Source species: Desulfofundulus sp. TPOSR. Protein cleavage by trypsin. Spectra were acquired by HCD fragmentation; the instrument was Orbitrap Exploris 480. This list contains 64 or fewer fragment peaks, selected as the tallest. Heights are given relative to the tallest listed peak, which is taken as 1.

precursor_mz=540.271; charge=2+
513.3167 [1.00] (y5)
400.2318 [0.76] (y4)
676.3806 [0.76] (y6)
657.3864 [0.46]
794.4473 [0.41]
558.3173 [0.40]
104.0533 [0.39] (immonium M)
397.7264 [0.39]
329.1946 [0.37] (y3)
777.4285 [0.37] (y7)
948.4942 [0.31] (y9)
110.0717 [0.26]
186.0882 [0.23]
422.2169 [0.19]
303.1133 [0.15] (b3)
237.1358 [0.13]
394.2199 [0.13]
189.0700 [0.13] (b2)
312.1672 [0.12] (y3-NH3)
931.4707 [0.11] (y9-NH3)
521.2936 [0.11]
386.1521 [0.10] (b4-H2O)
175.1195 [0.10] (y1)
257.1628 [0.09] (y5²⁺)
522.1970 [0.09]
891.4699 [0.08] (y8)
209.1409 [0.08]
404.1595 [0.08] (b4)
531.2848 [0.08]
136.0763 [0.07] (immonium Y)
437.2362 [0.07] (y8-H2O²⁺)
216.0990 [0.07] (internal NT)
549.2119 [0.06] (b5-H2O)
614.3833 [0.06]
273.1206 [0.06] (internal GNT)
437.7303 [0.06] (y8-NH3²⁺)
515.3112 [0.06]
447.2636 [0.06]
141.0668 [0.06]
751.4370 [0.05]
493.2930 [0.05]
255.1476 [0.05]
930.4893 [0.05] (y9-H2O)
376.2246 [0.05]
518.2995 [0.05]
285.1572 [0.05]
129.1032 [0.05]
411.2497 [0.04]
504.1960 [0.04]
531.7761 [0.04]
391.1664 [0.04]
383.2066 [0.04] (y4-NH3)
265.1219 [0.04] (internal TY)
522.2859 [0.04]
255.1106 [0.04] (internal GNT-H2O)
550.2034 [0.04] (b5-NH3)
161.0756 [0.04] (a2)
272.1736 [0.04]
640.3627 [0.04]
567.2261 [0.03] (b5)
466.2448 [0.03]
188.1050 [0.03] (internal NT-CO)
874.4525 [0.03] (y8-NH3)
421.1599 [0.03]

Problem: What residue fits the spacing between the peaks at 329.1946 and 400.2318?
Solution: Gap 71.0372: alanine (A), residue mass 71.0371.

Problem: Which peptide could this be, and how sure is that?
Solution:
1. MGNTYIAPGR (99%)